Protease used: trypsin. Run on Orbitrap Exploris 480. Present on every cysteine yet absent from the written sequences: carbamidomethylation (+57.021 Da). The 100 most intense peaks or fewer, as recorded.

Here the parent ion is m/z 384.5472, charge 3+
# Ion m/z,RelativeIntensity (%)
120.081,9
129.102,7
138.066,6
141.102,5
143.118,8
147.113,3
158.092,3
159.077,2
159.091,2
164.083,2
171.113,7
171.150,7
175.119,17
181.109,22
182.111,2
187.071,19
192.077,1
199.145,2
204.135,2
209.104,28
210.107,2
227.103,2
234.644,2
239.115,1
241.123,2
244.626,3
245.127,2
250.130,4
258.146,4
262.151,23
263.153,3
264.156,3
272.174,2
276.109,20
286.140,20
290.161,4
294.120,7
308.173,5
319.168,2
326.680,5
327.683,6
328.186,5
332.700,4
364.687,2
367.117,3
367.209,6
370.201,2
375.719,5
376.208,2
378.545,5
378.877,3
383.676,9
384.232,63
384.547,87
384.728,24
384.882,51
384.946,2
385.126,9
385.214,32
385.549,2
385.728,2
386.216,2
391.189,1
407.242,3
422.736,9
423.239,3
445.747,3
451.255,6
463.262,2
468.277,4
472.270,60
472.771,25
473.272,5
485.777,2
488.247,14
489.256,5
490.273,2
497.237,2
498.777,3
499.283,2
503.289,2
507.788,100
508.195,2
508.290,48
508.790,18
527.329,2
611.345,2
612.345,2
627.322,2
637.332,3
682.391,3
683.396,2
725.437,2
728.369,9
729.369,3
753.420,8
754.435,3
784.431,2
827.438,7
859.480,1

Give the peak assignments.
y1+ = 175.119; y2+ = 262.151; y3+ = 391.189; y4+ = 488.247; y4++ = 244.626; y7++ = 422.736; y8++ = 472.270; y9++ = 507.788; b2+ = 209.104; b3+ = 308.173; b4+ = 407.242; b6++ = 332.700; b8++ = 445.747; b9++ = 489.256; y1-NH3+ = 158.092; y5-NH3+ = 627.322; y6-NH3+ = 728.369; y6-NH3++ = 364.687; y7-NH3+ = 827.438; y8-H2O++ = 463.262; y9-H2O++ = 498.777; b3-H2O+ = 290.161; b5-H2O+ = 490.273; a2+ = 181.109; precursor-H2O+++ = 378.545; precursor+++ = 384.547; AV-CO internal = 143.118; AV internal = 171.113; VV-CO internal = 171.150; VV internal = 199.145; PE internal = 227.103; a2+ isotope = 182.111; b2+ isotope = 210.107; y4++ isotope = 245.127; y2+ isotope = 263.153; precursor-H2O+++ isotope = 378.877; precursor+++ isotope = 384.882; precursor+++ 2nd isotope = 385.214; precursor+++ 3rd isotope = 385.549; y7++ isotope = 423.239; y8++ isotope = 472.771; y8++ 2nd isotope = 473.272; y9-H2O++ isotope = 499.283; y9++ isotope = 508.290; y9++ 2nd isotope = 508.790; y6-NH3+ isotope = 729.369

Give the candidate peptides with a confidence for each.
* HAVVTRPESR 0.99

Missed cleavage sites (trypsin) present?
Missed cleavages: none.

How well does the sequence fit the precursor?
The m/z calculates to 384.5475, so the error is -0.8 ppm.